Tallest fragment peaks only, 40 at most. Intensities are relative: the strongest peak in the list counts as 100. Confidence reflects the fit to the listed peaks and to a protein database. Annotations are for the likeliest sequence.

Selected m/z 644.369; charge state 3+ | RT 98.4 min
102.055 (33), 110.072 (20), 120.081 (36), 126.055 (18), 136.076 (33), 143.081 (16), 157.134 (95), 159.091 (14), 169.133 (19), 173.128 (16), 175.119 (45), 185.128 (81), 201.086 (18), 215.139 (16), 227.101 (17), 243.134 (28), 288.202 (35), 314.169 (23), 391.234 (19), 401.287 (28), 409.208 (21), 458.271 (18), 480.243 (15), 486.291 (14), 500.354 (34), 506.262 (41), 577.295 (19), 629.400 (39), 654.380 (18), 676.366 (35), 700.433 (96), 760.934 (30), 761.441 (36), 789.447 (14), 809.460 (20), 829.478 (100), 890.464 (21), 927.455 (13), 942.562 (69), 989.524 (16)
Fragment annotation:
175.119	y(1)
288.202	y(2)
401.287	y(3)
500.354	y(4)
629.400	y(5)
700.433	y(6)
829.478	y(7)
942.562	y(8)
760.934	y(14)++
809.460	y(15)++
185.128	b(2)
314.169	b(3)
890.464	b(9)
989.524	b(10)
157.134	a(2)
201.086	int(EA)
215.139	int(LE-CO)
227.101	int(EP)
243.134	int(LE)
391.234	int(PPPV)
409.208	int(PPVD)
480.243	int(PPVDA)
506.262	int(PPPVD)
577.295	int(PPPVDA)
102.055	immonium E
761.441	y(14)++ isotope
First choice: ALEPPPVDAVIEAEVLLR, probability 0.99
Modifications: none | Elemental formula: C88H147N21O27 | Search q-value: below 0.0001 | Source protein: Dosage compensation regulator mle (mle, P24785) | Protein positions: 824-841 | Neutral mass: 1930.085 Da

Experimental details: Taxonomy: Drosophila melanogaster. The protease here was trypsin. Instrument used: Q Exactive. Fragmentation used: HCD.